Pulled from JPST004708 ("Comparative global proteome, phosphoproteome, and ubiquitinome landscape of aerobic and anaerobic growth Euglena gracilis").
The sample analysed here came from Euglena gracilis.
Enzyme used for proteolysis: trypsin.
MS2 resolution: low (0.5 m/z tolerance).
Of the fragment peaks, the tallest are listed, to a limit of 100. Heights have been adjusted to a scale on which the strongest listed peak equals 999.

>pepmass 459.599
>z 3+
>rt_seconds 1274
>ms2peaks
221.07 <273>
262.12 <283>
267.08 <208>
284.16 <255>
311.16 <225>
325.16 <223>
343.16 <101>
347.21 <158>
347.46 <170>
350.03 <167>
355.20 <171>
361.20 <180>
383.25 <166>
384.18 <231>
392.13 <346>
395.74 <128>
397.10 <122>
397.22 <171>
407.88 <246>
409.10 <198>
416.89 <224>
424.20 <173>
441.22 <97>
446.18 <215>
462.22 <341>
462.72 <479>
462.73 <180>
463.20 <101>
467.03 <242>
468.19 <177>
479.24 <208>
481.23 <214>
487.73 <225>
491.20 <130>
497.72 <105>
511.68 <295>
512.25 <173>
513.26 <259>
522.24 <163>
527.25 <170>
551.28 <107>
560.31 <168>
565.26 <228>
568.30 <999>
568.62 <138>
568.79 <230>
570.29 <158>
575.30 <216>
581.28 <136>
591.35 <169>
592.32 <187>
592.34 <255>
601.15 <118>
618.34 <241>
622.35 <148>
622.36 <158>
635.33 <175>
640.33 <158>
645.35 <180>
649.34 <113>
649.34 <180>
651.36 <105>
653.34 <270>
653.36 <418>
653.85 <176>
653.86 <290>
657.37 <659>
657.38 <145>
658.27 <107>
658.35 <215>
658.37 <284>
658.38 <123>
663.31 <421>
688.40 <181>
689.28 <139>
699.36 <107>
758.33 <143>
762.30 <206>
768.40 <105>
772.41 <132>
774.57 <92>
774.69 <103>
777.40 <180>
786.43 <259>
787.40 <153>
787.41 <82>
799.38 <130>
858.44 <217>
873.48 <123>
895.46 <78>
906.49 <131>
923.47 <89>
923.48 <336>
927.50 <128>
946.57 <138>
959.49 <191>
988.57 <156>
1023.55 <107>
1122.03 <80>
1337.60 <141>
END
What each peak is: y5 at 560.31 | y6 at 657.37 | y7 at 786.43 | y8 at 923.48 | y8 2+ at 462.72 | y9 2+ at 511.68 | y10 2+ at 568.30 | y12 2+ at 653.36 | b4 at 355.20 | b6 at 591.35 | y7 iso1 at 787.40
Sequences that fit: {"AGIIVHEPTVVNK": 0.99}
Modified residues: none
Calculated mass: 1375.7823 Da
Intensity explained: 21%
Bond coverage: 7 of 12
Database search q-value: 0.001
Measured neutral mass: 1375.775 Da
Residues the ladder does not order: G2-I3, T9-K13